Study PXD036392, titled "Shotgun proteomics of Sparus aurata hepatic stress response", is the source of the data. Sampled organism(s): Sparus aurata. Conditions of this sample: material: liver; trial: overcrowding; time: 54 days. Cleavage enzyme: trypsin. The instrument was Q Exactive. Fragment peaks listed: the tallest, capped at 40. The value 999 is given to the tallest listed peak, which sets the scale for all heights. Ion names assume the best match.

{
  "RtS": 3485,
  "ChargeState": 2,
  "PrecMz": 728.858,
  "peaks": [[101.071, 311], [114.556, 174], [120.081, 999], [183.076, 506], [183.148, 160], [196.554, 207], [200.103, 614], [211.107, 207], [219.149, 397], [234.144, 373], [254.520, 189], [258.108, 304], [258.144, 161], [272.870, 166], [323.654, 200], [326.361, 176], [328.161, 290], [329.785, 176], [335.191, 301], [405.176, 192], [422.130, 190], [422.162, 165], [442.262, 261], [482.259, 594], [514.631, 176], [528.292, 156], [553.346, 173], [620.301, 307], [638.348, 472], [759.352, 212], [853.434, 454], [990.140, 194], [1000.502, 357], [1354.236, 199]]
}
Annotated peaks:
Q immonium: 101.071
F immonium: 120.081
b2-NH3: 183.076
b2: 200.103
y2: 234.144
int. QE: 258.108
b3: 328.161
y3: 335.191
int. QEF: 405.176
y4: 482.259
y11-H2O^2: 620.301
y6: 638.348
y8: 853.434
y9: 1000.502
Assignment: AQQEFSQGVFTSK
ID confidence: 0.99
Mods: none
Molecular formula: C64H97N17O22
Bond coverage: 8 of 12
Source protein: Secretory carrier-associated membrane protein (SCAMP2, A0A671X9Q5)
Protein's organism: Sparus aurata
Measured neutral mass: 1455.701 Da
Order not shown by the fragments: A1-Q2, S6-Q7, G8-V9, S12-K13